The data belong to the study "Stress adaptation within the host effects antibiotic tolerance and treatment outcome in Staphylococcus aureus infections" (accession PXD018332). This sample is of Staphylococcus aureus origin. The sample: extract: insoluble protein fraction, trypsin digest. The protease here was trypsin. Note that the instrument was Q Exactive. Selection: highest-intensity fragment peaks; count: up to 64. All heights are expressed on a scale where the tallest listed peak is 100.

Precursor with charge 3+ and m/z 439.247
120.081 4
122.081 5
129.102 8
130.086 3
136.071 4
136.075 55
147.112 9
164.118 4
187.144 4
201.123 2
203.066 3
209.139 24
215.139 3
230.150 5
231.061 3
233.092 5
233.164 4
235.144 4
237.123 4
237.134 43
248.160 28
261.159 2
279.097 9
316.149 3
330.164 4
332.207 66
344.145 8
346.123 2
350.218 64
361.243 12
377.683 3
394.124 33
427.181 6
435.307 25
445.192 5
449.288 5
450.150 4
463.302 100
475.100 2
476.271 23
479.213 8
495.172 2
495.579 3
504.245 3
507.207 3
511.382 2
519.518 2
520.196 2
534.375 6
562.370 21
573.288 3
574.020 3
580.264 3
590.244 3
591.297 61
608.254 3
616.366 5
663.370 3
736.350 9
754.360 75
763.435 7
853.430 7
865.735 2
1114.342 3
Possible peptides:
  HVLIVYDDLTK 0.99
Monoisotopic mass: 1314.7184 Da; Matched intensity: 86%; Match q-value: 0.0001; Protein: ATP synthase subunit alpha (atpA, P63675); Taxon: Staphylococcus aureus; Stretches of unproven order: H1-V2
Explained peaks:
y1-H2O 129.10
y1-NH3 130.09
immonium Y 136.08
y1 147.11
internal LT-CO 187.14
internal DD-CO 203.07
a2 209.14
internal LT 215.14
y2-H2O 230.15
internal DD 231.06
b2 237.13
y2 248.16
internal YD 279.10
internal DLT 330.16
b3-H2O 332.21
internal DDL 344.15
b3 350.22
y3 361.24
y6^2+ 377.68
internal YDD 394.12
a4 435.31
internal DDLT 445.19
b4 463.30
y4 476.27
internal YDDL 507.21
a5 534.38
b5 562.37
y5-H2O 573.29
y5 591.30
y6-H2O 736.35
y6 754.36
y7 853.43